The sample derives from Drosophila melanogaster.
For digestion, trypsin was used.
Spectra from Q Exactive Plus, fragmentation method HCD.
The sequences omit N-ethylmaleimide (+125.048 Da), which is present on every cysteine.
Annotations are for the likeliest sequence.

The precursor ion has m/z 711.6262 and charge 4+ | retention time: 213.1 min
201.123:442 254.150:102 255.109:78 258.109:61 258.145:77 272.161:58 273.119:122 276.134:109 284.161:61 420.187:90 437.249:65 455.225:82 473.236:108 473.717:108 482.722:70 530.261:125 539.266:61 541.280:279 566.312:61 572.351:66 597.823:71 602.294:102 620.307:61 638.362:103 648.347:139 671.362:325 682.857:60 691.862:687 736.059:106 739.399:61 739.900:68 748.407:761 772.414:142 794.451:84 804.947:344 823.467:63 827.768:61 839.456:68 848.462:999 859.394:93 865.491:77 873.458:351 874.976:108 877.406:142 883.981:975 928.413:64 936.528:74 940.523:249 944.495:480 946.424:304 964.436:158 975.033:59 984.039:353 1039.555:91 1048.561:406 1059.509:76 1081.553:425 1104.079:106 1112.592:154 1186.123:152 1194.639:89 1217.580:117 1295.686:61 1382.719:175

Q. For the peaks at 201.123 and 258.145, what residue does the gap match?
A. gap=57.022; residue=glycine (G); residue mass=57.021

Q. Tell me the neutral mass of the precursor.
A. By the relation M = (m/z − 1.00728) × 4, M is 2842.476 Da.

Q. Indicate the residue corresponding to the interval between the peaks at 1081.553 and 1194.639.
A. The step is 113.086; leucine or isoleucine (L/I) has residue mass 113.084 and matches it.

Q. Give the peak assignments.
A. 848.462 is y15^2 | 883.981 is y16^2 | 748.407 is y13^2 | 691.862 is y12^2 | 944.495 is y8 | 201.123 is b2 | 1081.553 is y9 | 1048.561 is y19^2 | 984.039 is y18^2 | 873.458 is y7 | 804.947 is y14^2 | 671.362 is y5 | 946.424 is b9-18 | 541.280 is y9^2 | 940.523 is y17^2 | 1382.719 is y12 | 964.436 is b9 | 1112.592 is y20^2 | 1186.123 is y21^2 | 772.414 is y6 | 877.406 is b8 | 648.347 is y11^2 | 273.119 is internal-GSQ | 1217.580 is b12-18 | 276.134 is internal-QF | 473.236 is b5 | 874.976 is y16-18^2 | 1104.079 is y20-17^2 | 602.294 is b6-18 | 254.150 is internal-SLA-18 | 859.394 is b8-18 | 1039.555 is y19-18^2 | 420.187 is internal-GSQF | 1194.639 is y10 | 455.225 is b5-18 | 255.109 is internal-GSQ-18 | 258.145 is b3 | 1059.509 is b10-18 | 597.823 is y10^2 | 839.456 is y15-18^2 | 739.900 is y13-18^2 M+1 | 437.249 is y3 | 739.399 is y13-18^2 | 1295.686 is y11 | 258.109 is internal-QE | 620.307 is b6 | 682.857 is y12-18^2 | 975.033 is y18-18^2 | 272.161 is internal-SLA

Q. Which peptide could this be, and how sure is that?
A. {"TVGSQFQESLASLISTLHATTPHYVR": 0.90}

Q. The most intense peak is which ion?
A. At m/z 848.462: y15^2, corresponding to the last 15 residues (SLISTLHATTPHYVR), charge 2+.

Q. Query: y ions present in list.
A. y3, y5, y6, y7, y8, y9, y10, y11, y12, y13, y14, y15, y16, y17, y18, y19, y20 and y21.

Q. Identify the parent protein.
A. Dilute class unconventional myosin, isoform C (didum, A1Z6Z8), residues 649 to 674; it is shared, with other genes numbering 1.

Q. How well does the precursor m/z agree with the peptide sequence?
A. By calculation the m/z is 711.6226, which means an error of +5.0 ppm.